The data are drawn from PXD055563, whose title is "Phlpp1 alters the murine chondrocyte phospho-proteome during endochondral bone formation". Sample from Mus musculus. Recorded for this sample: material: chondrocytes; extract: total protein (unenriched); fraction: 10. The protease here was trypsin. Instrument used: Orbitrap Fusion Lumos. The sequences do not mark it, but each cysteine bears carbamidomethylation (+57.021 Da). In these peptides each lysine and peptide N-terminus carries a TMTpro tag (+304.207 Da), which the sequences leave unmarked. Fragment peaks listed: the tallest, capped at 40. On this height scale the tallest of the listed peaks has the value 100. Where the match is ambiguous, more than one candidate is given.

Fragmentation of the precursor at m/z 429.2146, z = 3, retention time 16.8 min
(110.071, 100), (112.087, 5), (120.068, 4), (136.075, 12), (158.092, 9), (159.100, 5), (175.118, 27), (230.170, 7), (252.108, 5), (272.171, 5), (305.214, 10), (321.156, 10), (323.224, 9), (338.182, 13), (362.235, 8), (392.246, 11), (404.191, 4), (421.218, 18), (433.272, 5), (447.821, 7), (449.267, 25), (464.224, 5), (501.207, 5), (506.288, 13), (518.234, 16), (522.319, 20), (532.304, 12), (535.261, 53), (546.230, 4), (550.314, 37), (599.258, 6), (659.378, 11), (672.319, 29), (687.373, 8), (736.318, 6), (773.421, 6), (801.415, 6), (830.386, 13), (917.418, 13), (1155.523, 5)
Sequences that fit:
1) SGTHNM[+15.9949]YR (0.99)
PTMs: oxidation on M6; Calculated monoisotopic mass: 1284.6206 Da; Error: +1.1 ppm; Share of listed intensity explained: 80%; Cleavages seen: 7 of 7; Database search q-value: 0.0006; Neutral mass: 1284.622 Da; Residues whose order the peaks leave open: none
Annotation: imm. H at 110.071, y4-CH4SO at 535.261, b3 at 550.314, y5-CH4SO at 672.319, y1 at 175.118, b2 at 449.267, a3 at 522.319, y3-CH4SO at 421.218, y7-CH4SO at 830.386, y2 at 338.182, b3-H2O at 532.304, imm. Y at 136.075, a4 at 659.378, b1 at 392.246, intact tag at 305.214, y2-NH3 at 321.156, y1-NH3 at 158.092, b4 at 687.373, a5 at 773.421, b5 at 801.415, y4 at 599.258, y5 at 736.318, int. HN at 252.108, imm. R-NH3 at 112.087